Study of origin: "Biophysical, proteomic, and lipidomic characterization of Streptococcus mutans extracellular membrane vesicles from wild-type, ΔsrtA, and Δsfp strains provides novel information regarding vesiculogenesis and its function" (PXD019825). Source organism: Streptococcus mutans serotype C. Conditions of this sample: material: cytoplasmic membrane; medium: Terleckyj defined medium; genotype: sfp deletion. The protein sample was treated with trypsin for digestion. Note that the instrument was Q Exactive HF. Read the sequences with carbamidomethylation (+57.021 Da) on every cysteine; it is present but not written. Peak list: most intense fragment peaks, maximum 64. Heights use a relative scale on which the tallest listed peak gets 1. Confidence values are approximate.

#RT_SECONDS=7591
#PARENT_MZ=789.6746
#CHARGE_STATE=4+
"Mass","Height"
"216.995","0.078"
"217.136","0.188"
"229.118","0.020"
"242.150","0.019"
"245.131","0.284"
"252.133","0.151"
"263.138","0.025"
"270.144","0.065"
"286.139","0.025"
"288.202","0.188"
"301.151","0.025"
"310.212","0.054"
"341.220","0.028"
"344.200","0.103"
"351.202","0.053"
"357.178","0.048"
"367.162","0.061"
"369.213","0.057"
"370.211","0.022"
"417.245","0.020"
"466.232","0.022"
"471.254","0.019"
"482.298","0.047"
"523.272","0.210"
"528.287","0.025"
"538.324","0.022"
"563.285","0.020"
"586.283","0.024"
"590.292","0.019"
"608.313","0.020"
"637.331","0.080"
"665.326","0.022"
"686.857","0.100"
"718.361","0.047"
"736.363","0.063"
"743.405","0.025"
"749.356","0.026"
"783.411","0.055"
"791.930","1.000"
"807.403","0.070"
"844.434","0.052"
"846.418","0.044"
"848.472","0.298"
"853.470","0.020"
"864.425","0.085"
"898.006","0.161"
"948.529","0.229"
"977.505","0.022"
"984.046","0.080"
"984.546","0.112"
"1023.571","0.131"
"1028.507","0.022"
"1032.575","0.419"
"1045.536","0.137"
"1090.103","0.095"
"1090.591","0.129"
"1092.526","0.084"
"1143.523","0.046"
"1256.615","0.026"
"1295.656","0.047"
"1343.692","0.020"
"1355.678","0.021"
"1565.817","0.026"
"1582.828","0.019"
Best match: LMVYTGAAGIDPATVLPLVIDAGTNREELR [0.99]
Calculated mass: 3154.6696 Da; Mass error: -0.1 ppm; Share of listed intensity explained: 87%; Protein match: Malolactic enzyme (IGS65_008360, A0AAX1K1Q5); Neutral mass: 3154.669 Da
Assignments: 288.20 -> y2+ | 417.25 -> y3+ | 1045.54 -> y9+ | 523.27 -> y9++ | 637.33 -> y11++ | 686.86 -> y12++ | 743.41 -> y13++ | 791.93 -> y14++ | 528.29 -> y14+++ | 848.47 -> y15++ | 898.01 -> y16++ | 948.53 -> y17++ | 984.05 -> y18++ | 1032.58 -> y19++ | 245.13 -> b2+ | 344.20 -> b3+ | 608.31 -> b5+ | 665.33 -> b6+ | 736.36 -> b7+ | 807.40 -> b8+ | 864.43 -> b9+ | 977.51 -> b10+ | 1092.53 -> b11+ | 1028.51 -> y9-NH3+ | 1143.52 -> y10-NH3+ | 1256.62 -> y11-NH3+ | 1355.68 -> y12-NH3+ | 1565.82 -> y14-NH3+ | 783.41 -> y14-NH3++ | 1023.57 -> y19-H2O++ | 590.29 -> b5-H2O+ | 718.36 -> b7-H2O+ | 846.42 -> b9-H2O+ | 217.14 -> a2+ | 229.12 -> int. ID | 242.15 -> int. AGI | 252.13 -> int. PAT-H2O | 263.14 -> int. VY | 270.14 -> int. PAT | 286.14 -> int. GID | 301.15 -> int. TGAA | 310.21 -> int. VLP | 357.18 -> int. AGID | 369.21 -> int. PATV | 482.30 -> int. PATVL | 538.32 -> int. PLVID | 984.55 -> y18++ isotope